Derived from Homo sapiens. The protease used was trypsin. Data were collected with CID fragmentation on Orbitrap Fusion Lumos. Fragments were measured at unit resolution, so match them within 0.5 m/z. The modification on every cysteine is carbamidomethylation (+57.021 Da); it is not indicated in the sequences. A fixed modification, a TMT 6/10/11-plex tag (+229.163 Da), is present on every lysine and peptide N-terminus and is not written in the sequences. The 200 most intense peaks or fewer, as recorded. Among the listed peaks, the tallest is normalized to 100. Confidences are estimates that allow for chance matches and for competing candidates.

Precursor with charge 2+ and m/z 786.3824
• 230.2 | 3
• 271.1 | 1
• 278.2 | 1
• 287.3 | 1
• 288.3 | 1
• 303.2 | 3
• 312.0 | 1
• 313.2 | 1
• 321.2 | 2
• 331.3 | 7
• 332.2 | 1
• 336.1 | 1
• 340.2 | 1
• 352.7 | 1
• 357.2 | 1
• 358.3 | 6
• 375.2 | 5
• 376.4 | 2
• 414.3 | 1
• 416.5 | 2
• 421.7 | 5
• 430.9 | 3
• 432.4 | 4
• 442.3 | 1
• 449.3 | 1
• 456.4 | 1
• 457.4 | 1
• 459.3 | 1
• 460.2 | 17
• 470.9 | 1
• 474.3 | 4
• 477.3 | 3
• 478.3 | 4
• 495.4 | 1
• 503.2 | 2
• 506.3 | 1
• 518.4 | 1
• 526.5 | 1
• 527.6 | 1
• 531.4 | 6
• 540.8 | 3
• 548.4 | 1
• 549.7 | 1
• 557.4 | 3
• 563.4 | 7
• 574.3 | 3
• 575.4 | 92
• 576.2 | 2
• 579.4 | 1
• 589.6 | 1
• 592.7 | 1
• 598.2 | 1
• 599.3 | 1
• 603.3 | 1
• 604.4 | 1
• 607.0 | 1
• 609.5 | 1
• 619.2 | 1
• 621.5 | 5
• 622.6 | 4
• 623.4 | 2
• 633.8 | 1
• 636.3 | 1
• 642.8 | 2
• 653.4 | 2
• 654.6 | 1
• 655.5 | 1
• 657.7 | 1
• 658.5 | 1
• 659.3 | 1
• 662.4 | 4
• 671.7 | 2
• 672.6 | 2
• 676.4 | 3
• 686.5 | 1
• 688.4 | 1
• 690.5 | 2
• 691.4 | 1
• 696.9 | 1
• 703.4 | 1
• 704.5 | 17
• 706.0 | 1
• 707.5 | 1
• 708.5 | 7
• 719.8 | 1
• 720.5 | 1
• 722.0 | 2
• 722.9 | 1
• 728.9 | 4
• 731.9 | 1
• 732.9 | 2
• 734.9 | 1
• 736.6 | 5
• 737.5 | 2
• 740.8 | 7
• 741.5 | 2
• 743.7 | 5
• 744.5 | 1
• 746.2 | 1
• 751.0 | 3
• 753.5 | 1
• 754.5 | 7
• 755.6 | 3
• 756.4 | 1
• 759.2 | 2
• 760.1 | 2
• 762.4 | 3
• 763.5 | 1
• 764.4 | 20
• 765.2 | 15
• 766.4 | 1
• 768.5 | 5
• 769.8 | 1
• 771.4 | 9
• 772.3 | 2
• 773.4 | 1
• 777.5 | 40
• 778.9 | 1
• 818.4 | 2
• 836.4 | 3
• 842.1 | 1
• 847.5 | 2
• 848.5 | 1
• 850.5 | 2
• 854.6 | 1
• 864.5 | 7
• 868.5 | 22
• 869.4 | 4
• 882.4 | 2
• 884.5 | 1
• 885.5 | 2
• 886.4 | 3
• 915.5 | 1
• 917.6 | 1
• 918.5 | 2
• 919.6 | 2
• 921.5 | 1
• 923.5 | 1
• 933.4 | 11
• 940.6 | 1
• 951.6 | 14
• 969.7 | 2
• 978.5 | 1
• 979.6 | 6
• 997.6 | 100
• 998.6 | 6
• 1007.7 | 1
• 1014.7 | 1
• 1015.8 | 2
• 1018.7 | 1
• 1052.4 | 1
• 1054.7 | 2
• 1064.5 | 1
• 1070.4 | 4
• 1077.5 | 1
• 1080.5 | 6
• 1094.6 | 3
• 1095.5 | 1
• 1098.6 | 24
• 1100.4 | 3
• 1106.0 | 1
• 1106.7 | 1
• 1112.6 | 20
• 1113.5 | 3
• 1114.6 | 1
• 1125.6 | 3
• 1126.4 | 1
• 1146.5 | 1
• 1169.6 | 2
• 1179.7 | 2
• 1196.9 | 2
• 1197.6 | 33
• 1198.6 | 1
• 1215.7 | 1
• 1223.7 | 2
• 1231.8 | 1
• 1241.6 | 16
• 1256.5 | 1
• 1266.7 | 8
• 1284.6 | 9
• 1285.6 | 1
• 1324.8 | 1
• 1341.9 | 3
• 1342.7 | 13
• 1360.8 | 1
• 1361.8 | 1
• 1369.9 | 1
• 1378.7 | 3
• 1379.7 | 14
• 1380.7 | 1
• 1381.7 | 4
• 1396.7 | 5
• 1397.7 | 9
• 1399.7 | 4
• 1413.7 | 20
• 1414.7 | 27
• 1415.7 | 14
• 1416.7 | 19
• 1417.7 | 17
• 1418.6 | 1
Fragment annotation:
375.2	y3 +SLR
474.3	y4 +V
621.5	y5 +F
708.5	y6 +S
868.5	y7 +C
997.6	y8 +E
1112.6	y9 +D
1241.6	y10 +E
331.3	b1 +T
460.2	b2 +E
575.4	b3 +D
704.5	b4 +E
864.5	b5 +C
951.6	b6 +S
1098.6	b7 +F
1197.6	b8 +V
1284.6	b9 +S
1397.7	b10 +L
358.3	y3-NH3
979.6	y8-H2O
1094.6	y9-H2O
557.4	b3-H2O
933.4	b6-H2O
1080.5	b7-H2O
1266.7	b9-H2O
1379.7	b10-H2O
303.2	a1
432.4	a2
676.4	a4
836.4	a5
1169.6	a8
777.5	precursor-H2O++
376.4	y3 13C
576.2	b3 13C
869.4	y7 13C
998.6	y8 13C
1095.5	y9-H2O 13C
1113.5	y9 13C
1198.6	b8 13C
1285.6	b9 13C
1380.7	b10-H2O 13C
Best hit: TEDECSFVSLR (99%)
Calculated monoisotopic mass: 1570.7500 Da | Error: +0.1 ppm | Explained intensity: 56% | Protein match: E3 ubiquitin-protein ligase RNF213 (RNF213, Q63HN8) | Taxon: Homo sapiens | Precursor neutral mass: 1570.750 Da | Order not shown by the fragments: none